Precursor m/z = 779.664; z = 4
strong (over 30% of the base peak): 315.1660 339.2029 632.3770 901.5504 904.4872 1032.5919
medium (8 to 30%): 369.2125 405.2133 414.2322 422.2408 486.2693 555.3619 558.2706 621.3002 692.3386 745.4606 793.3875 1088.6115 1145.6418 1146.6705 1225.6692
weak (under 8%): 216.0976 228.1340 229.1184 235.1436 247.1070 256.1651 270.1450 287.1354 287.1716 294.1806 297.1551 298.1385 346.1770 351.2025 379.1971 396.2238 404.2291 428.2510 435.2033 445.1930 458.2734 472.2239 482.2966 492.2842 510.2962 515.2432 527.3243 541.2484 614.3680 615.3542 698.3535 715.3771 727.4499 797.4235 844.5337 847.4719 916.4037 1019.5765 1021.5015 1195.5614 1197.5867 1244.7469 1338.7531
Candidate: GVVYTVTDEATDKAIDVLHALGYEPAVIR, 0.90
Modified residues: none | Chemical formula: C140H223N35O45 | Calculated mass: 3114.6237 Da | Share of listed intensity explained: 17% | Bonds covered: 7 of 28 | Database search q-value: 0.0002 | Precursor neutral mass: 3114.627 Da | Residues whose order the peaks leave open: G1-V3, Y4-V17, A20-L21, Y23-E24, P25-R29
Ion assignments: 555.3619 y5, 847.4719 y7, 904.4872 y8, 1088.6115 y10, 1225.6692 y11, 1338.7531 y12, 256.1651 b3
Likely interfering peptide: SNLVLMGVLPLQFK/2 at m/z 779.96, with 294.1806 y2, 315.1660 b3, 414.2322 b4, 422.2408 y3, 632.3770 y5, 715.3771 b7, 745.4606 y6, 844.5337 y7, 901.5504 y8, 1032.5919 y9, 1244.7469 y11

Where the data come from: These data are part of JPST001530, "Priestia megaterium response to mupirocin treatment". Organism: Priestia megaterium NBRC 15308 = ATCC 14581. Sample details: strain: NBRC 15308 (ATCC 14581). Enzymatic digestion was performed using trypsin. Recorded on Q Exactive.